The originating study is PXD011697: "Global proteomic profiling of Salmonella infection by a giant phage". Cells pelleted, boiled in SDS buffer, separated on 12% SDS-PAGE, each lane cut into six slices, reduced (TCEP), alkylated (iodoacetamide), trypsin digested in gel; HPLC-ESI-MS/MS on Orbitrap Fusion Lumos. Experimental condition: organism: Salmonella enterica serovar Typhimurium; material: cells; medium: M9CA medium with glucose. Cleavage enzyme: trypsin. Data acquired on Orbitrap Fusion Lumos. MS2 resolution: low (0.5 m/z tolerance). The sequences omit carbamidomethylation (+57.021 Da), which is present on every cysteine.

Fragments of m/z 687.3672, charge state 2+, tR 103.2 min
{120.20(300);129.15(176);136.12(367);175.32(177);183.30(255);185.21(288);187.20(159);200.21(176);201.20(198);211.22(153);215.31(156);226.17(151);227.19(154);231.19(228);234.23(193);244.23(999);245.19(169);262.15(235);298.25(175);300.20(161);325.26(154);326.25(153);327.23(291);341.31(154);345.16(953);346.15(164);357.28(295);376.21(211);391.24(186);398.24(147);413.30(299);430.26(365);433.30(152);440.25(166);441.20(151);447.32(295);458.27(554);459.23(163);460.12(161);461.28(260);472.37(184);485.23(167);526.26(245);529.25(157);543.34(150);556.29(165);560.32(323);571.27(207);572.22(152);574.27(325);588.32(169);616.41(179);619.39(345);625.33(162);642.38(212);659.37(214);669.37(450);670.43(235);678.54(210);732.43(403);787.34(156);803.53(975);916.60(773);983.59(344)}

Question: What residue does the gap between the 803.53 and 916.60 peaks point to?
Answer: Subtraction gives 113.07, which matches the residue mass of leucine or isoleucine (L/I) (113.08).

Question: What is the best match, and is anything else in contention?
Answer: DDNLLALFDIPK, probability 99%

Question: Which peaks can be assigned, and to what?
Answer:
- y2+, 244.23
- y3+, 357.28
- y4+, 472.37
- y5+, 619.39
- y6+, 732.43
- y7+, 803.53
- y8+, 916.60
- b2+, 231.19
- b3+, 345.16
- b4+, 458.27
- b5+, 571.27
- b6+, 642.38
- y1-H2O+, 129.15
- y2-H2O+, 226.17
- y2-NH3+, 227.19
- b3-H2O+, 327.23
- b4-H2O+, 440.25
- b6-NH3+, 625.33
- a4+, 430.26
- a5+, 543.34
- p-H2O++, 678.54
- imm F, 120.20
- b4+ 13C, 459.23

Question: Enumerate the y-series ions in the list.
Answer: y2, y3, y4, y5, y6, y7 and y8.

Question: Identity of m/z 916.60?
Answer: The identity of the m/z 916.60 peak is y8+: the last 8 residues (LALFDIPK), charge 1+.

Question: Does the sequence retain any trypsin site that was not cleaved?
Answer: No missed sites.